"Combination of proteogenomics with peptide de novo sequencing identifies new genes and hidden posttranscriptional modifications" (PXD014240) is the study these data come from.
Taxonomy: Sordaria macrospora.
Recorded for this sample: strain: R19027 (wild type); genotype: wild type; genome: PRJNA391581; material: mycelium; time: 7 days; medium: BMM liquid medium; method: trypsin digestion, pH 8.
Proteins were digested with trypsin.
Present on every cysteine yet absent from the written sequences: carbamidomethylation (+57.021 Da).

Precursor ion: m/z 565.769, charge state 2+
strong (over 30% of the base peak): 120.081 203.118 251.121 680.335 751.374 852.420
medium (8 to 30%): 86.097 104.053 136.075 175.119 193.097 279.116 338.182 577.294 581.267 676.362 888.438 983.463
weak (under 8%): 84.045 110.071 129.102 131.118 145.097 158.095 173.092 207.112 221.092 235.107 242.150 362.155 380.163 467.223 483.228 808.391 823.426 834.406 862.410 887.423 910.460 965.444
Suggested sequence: FMTAVNEYR (99%)
Bond coverage: 8 of 8
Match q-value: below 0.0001
Measured neutral mass: 1129.523 Da
Stretches of unproven order: none
Peak annotations:
175.119,y1
338.182,y2
467.223,y3
581.267,y4
680.335,y5
751.374,y6
852.420,y7
983.463,y8
279.116,b2
380.163,b3
158.095,y1-NH3
834.406,y7-H2O
965.444,y8-H2O
483.228,y8-H2O++
362.155,b3-H2O
251.121,a2
145.097,internal TA-CO
173.092,internal TA
84.045,immonium E-H2O
104.053,immonium M
120.081,immonium F
136.075,immonium Y